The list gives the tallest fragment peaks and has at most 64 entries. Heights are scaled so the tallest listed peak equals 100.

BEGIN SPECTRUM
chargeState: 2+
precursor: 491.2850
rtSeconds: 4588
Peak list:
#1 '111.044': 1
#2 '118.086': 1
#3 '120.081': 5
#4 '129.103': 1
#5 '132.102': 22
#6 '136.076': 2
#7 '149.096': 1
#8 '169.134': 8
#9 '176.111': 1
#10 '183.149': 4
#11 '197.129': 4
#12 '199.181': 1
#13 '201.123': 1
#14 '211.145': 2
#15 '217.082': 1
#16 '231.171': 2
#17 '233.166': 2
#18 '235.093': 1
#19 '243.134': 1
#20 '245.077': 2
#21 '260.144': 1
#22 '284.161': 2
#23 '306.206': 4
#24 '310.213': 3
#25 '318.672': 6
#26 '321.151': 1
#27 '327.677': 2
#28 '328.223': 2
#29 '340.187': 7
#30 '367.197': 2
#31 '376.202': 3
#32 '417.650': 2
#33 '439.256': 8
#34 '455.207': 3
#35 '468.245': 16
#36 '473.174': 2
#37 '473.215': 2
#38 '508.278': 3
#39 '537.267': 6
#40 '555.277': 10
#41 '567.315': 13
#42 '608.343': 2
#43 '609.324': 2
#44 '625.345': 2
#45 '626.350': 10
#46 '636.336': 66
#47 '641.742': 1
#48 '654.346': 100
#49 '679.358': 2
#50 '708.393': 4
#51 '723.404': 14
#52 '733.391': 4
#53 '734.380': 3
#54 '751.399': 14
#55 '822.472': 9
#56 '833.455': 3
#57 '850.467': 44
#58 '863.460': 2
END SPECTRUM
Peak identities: y1 132.102, a2 169.134, internal PL-CO 183.149, b2 197.129, internal PL 211.145, y2 231.171, internal LE 243.134, internal SPV 284.161, b3 310.213, y3 328.223, internal PLE 340.187, b4 439.256, internal PLEQ 468.245, internal PLEQS 555.277, b5 567.315, a6 626.350, b6-H2O 636.336, b6 654.346, a7 723.404, b7-H2O 733.391, b7 751.399, a8 822.472, b8 850.467
Candidate peptides:
1) VPLEQSPVL [85%]
2) PVLEQSPVL [15%]
Two adjacent residues could be the other way round.
Modifications: none
Calculated mass: 980.5542 Da
Precursor error: +1.2 ppm
Cleavages seen: 7 of 8
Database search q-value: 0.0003
Protein: DNA-(apurinic or apyrimidinic site) endonuclease 2 (APEX2, Q9UBZ4)
Residues: 344-352
Species: Homo sapiens
Neutral mass: 980.555 Da
Stretches of unproven order: V1-P2

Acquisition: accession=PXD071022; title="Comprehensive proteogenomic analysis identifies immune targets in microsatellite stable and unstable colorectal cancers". The biological source of the sample is Homo sapiens. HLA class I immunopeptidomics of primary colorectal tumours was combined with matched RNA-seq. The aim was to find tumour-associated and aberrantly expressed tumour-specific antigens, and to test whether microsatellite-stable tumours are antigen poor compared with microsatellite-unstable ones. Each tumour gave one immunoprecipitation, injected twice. Sample conditions: material: primary tumor tissue (rectum); clinical group: rectum adenocarcinoma; extract: HLA class I peptides (W6/32 immunoprecipitation). Take into account that no protease digestion was applied to these peptides. The mass spectrometer was Orbitrap Ascend.